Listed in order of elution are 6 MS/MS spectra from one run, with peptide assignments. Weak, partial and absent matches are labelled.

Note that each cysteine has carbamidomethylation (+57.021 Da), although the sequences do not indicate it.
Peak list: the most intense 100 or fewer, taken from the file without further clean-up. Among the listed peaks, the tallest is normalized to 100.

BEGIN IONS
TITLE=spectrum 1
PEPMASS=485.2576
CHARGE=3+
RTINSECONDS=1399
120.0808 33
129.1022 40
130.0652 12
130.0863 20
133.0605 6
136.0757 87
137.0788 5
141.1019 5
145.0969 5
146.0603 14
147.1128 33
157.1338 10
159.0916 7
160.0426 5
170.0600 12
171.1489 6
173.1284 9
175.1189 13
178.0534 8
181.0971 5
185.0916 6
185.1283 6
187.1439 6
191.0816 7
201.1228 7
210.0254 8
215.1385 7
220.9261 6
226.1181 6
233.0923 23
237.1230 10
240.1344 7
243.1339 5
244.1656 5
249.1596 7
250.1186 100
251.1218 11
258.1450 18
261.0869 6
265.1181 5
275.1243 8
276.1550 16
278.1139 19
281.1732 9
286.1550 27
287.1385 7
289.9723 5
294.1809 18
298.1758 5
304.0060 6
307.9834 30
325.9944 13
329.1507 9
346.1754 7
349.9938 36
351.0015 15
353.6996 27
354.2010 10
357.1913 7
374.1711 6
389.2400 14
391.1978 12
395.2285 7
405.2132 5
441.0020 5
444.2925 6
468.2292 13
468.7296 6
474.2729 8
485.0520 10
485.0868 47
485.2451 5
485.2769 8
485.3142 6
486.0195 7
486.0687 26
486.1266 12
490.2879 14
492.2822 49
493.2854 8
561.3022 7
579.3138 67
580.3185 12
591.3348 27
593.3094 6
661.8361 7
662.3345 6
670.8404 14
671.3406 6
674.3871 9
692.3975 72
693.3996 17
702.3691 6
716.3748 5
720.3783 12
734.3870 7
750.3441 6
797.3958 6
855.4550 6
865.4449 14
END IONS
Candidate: KIMGGSGTETTLEK picked at isotope +2, probability 0.90
Marked peaks: y1-H2O 129.1022; y1 147.1128; y5 591.3348; y1-NH3 130.0863; y2-H2O 258.1450; y2 276.1550; y4 490.2879; y3 389.2400; y6 720.3783; y6-H2O 702.3691

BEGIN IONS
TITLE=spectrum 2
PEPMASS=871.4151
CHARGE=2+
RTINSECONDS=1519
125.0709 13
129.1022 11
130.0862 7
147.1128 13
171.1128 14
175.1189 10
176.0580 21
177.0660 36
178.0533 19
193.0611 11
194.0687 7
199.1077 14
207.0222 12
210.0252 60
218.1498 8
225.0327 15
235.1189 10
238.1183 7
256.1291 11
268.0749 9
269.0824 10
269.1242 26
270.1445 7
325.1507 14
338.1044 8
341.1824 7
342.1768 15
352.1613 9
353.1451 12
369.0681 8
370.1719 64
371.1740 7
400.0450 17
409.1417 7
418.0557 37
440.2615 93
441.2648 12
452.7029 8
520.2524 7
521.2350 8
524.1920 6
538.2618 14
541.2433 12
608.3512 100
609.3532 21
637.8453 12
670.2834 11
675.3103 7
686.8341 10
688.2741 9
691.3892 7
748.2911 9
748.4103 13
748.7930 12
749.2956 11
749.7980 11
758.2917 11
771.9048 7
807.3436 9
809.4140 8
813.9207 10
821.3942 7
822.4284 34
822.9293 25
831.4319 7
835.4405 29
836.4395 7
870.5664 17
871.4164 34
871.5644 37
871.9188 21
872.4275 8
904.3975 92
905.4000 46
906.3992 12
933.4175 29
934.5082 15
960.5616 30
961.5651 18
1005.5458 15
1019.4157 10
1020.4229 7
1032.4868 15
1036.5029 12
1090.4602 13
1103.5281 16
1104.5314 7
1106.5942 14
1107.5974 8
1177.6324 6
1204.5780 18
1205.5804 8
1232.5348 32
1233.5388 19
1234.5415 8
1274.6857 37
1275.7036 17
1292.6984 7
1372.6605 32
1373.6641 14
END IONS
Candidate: TPGNPATAVSGT[Phospho]PAPPAR, probability 0.98
Marked peaks: y6 608.3512; y4 440.2615; b4 370.1719; y14-H3PO4 1274.6857; p 2+ 871.4164; p-H3PO4 2+ 822.4284; y14 1372.6605; y9-H3PO4 835.4405; y9 933.4175; int PGN 269.1242; p-H3PO4 2+ isotope 822.9293; p 2+ isotope 871.9188; y6 isotope 609.3532; y12 1204.5780; y11 1103.5281; y11-H3PO4 1005.5458; y10-H3PO4 934.5082; a4 342.1768; y10 1032.4868; y12-H3PO4 1106.5942; y14 isotope 1373.6641; b2 199.1077; b6 538.2618; a2 171.1128; y8-H3PO4 748.4103; y4 isotope 441.2648; b12-H3PO4 1036.5029; b4-NH3 353.1451; y14-H3PO4 2+ 637.8453; b3 256.1291; y1 175.1189; y14 2+ 686.8341; b4-H2O 352.1613; y12-H3PO4 isotope 1107.5974; b9 809.4140; b6-NH3 521.2350; p 2+ 2nd isotope 872.4275; y12 isotope 1205.5804; int PAT 270.1445; y17-H3PO4 2+ 771.9048; b3-H2O 238.1183; y9-H3PO4 isotope 836.4395; b4 isotope 371.1740; y11 isotope 1104.5314; b6-H2O 520.2524; int PATA 341.1824; y7-H3PO4 691.3892; y13-H3PO4 1177.6324

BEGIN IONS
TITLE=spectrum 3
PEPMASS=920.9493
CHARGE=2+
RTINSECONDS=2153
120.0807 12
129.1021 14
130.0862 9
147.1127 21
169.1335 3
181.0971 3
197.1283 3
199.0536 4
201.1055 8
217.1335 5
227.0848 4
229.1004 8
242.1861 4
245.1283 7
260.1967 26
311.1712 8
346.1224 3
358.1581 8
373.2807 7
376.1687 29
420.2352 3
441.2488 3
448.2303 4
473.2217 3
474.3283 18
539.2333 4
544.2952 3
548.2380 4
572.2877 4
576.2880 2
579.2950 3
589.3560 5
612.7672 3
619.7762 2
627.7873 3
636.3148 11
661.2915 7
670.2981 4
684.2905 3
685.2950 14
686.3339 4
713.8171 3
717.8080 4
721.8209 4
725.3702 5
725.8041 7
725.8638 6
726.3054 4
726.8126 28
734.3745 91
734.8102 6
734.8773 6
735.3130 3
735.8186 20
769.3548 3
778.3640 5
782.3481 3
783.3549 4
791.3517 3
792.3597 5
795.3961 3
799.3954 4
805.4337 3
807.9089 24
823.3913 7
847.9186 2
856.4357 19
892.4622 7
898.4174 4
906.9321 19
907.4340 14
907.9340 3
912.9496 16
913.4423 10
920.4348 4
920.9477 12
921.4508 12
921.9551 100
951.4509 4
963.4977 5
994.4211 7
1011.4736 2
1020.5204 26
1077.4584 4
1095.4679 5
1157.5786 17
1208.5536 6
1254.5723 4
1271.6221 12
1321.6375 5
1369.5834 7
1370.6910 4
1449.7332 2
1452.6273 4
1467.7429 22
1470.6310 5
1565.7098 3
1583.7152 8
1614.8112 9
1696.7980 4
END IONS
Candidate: unknown

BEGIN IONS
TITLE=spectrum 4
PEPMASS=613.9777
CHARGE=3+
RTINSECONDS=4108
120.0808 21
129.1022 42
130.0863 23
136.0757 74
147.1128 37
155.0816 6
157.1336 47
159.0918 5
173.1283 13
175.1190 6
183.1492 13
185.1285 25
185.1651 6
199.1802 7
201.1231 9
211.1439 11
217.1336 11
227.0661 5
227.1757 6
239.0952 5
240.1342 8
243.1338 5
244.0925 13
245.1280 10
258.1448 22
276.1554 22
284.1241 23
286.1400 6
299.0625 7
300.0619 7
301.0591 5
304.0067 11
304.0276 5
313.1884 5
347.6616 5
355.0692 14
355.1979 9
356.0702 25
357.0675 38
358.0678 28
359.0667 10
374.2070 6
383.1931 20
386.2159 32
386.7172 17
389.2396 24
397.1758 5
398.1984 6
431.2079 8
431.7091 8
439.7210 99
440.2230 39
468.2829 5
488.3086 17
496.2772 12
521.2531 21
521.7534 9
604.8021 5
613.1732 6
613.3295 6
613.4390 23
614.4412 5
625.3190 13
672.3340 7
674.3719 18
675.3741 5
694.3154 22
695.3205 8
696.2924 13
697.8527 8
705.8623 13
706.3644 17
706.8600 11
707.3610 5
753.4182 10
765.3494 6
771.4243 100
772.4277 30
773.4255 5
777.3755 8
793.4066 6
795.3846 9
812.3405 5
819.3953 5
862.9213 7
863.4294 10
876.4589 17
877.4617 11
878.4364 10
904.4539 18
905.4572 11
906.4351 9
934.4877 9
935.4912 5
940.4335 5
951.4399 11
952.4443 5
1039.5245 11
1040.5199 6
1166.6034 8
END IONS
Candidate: unknown

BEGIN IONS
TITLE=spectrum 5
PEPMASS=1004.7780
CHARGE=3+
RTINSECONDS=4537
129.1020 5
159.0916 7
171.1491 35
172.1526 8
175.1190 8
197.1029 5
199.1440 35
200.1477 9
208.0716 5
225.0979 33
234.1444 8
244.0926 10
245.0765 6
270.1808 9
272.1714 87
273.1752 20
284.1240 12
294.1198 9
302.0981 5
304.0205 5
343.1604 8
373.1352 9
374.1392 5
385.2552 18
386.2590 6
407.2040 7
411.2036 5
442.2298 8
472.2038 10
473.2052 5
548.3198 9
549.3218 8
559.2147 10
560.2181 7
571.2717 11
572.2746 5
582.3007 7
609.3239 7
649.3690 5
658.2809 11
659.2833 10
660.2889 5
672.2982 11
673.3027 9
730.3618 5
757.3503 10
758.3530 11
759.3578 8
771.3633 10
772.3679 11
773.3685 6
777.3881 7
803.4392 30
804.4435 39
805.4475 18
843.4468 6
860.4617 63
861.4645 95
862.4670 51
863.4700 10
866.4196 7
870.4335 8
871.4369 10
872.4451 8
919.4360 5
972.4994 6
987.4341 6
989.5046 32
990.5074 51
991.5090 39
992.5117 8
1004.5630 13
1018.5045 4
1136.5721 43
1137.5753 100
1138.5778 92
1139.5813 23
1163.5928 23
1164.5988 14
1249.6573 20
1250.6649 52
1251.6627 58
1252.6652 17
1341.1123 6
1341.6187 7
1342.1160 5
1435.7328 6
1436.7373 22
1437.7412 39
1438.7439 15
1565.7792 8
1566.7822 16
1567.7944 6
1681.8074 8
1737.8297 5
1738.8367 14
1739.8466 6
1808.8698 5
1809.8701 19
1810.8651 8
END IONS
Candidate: SHCIAEVENDEM[Oxidation]PADLPSLAADFVESK with a sodium ion in place of a proton (+21.982 Da) (unlocalised), probability 0.30
Marked peaks: b2 225.0979; y11 1163.5928; y11 isotope 1164.5988; y2 234.1444; y11 2+ 582.3007; y7-H2O 777.3881; y8 866.4196; y5 609.3239; y1-H2O 129.1020; a2 197.1029

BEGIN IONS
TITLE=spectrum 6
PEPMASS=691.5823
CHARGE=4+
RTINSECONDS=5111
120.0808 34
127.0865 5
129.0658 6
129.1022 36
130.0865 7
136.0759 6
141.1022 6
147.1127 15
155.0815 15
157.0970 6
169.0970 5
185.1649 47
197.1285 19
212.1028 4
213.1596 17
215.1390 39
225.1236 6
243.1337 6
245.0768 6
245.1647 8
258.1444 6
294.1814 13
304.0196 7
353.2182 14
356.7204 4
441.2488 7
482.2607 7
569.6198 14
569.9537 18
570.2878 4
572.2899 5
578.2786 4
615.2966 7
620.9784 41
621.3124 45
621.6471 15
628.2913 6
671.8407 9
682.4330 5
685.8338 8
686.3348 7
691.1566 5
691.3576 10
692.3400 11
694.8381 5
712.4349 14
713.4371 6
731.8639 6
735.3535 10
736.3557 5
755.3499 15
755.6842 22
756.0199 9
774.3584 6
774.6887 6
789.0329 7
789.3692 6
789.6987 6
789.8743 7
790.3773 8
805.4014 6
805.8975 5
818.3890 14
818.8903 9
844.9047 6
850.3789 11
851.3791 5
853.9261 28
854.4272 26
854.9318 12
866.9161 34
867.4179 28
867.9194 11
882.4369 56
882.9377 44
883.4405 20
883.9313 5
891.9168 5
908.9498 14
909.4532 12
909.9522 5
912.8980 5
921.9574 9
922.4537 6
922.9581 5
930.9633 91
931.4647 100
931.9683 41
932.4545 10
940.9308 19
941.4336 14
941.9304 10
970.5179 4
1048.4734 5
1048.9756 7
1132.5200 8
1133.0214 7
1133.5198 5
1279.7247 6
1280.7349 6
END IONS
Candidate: no confident match

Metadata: Organism(s): Homo sapiens. Conditions of this sample: material: oocyte (single cell); time: metaphase II; treatment: in vivo maturation. Digestion protease: trypsin. Recorded with HCD fragmentation (instrument: Q Exactive HF).